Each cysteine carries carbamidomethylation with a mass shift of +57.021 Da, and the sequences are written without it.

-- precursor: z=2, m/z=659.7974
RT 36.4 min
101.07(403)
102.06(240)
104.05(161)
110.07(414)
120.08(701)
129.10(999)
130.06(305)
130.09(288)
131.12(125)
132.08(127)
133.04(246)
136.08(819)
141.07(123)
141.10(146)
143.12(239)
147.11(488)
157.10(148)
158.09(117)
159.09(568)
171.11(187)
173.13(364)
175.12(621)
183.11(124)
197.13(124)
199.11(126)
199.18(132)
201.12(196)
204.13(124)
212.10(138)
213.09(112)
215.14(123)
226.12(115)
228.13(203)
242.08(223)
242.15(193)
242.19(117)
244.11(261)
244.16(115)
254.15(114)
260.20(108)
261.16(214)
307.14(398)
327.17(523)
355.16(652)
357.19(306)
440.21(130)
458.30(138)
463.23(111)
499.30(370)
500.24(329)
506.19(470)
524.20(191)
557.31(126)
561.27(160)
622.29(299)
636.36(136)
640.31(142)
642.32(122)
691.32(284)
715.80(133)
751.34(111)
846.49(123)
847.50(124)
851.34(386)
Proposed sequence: SN[-17.0265]GLICGGNGVCK - 0.70
Measured neutral mass: 1317.580 Da
Interpreted peaks: 147.11 = y1, 307.14 = y2, 463.23 = y4, 691.32 = y7, 851.34 = y8, 242.08 = b3, 355.16 = b4, 129.10 = y1-H2O, 130.09 = y1-NH3, 327.17 = a4, 133.04 = imm. C(cam)

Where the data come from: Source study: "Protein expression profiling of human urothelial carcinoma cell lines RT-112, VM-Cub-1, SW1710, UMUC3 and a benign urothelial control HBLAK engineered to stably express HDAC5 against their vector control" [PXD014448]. The biological source of the sample is Homo sapiens. Sample details: strain: HBLAK; material: cultured cells; genotype: empty vector control; health: benign urothelial; medium: CnT-Prime epithelial culture medium. The peptides come from proteins digested with trypsin. For these measurements the instrument was Q Exactive and fragmentation was done by HCD.